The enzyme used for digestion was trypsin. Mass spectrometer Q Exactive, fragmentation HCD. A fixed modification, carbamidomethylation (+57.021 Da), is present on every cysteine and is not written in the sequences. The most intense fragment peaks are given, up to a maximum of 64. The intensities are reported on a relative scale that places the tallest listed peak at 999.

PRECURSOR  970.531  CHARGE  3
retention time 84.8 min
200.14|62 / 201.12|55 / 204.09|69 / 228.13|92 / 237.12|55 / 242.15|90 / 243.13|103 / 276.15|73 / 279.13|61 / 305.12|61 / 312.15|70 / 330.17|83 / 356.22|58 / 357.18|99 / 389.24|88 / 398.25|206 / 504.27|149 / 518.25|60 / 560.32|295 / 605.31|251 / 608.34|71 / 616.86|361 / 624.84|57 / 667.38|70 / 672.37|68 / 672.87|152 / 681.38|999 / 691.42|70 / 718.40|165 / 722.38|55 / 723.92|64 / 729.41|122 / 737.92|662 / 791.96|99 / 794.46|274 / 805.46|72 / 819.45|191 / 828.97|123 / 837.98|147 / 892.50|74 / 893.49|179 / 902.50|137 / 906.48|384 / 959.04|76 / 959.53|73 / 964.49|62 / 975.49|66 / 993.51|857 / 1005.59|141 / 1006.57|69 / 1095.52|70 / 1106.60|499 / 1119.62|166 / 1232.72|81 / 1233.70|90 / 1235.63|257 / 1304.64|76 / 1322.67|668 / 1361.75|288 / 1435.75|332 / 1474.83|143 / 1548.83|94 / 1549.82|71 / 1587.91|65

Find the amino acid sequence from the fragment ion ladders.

A neutral mass of 2908.571 Da follows from the precursor at m/z 970.531 with charge 3+.

From the C-terminus, the y series, with water plus one proton (19.018) as its origin:
y2 276.15: +257.13 = tentatively A + W, or E + K, or R + T, order unknown
y3 389.24: +113.09 = L/I
y4 504.27: +115.03 = D
y5 605.31: +101.04 = T
y6 718.40: +113.09 = L/I
y7 819.45: +101.05 = T
y8 906.48: +87.03 = S
y9 993.51: +87.03 = S
y10 1106.60: +113.09 = L/I
y11 1235.63: +129.03 = E
y12 1322.67: +87.04 = S
y13 1435.75: +113.08 = L/I
y14 1548.83: +113.08 = L/I
From the last y ion to the whole peptide (MH+): 1360.75 = an unread stretch

b series, N-terminal end first, starting from the mass of a proton (1.007):
b2 242.15: +241.14 = tentatively L/I + Q, order unknown
b3 398.25: +156.10 = R
b(n) 691.42: +293.17 = tentatively H + R, order unknown
b(n) 805.46: +114.04 = N
b(n) 892.50: +87.04 = S
b(n) 1005.59: +113.09 = L/I
b(n) 1119.62: +114.03 = N
b(n) 1232.72: +113.10 = L/I
b(n) 1361.75: +129.03 = E
b(n) 1474.83: +113.08 = L/I
b(n) 1587.91: +113.08 = L/I

So far the sequence reads (241.14 Da)R(293.17 Da)NSLNLELLSELSSTLTDL(257.13 Da), with masses in place of the unread parts. L stands for leucine or isoleucine, which have the same mass.

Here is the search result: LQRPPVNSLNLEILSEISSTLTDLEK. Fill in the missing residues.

The gap of 241.14 is LQ, calculated 241.143.
The gap of 293.17 is PPV, calculated 293.174.
The gap of 257.13 is EK, calculated 257.138.
Its calculated mass is 2908.576 Da, and the precursor gives 2908.571.

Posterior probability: 0.99
Annotation: 200.14 is internal-LN-CO, 201.12 is internal-SL, 228.13 is internal-LN, 242.15 is b2, 243.13 is internal-LE, 276.15 is y2, 312.15 is internal-LSE-H2O, 330.17 is internal-LSE, 356.22 is internal-LEI, 357.18 is internal-NLE, 389.24 is y3, 398.25 is b3, 504.27 is y4, 560.32 is b10 2+, 605.31 is y5, 608.34 is b11-NH3 2+, 616.86 is b11 2+, 672.37 is b12-H2O 2+, 672.87 is b12-NH3 2+, 681.38 is b12 2+, 691.42 is b6, 718.40 is y6, 729.41 is b13-NH3 2+, 737.92 is b13 2+, 794.46 is b14 2+, 805.46 is b7, 819.45 is y7, 828.97 is b15-H2O 2+, 837.98 is b15 2+, 892.50 is b8, 893.49 is b16-H2O 2+, 902.50 is b16 2+, 906.48 is y8, 959.04 is b17 2+, 975.49 is y9-H2O, 993.51 is y9, 1005.59 is b9, 1106.60 is y10, 1119.62 is b10, 1232.72 is b11, 1235.63 is y11, 1322.67 is y12, 1361.75 is b12, 1435.75 is y13, 1474.83 is b13, 1548.83 is y14, 1587.91 is b14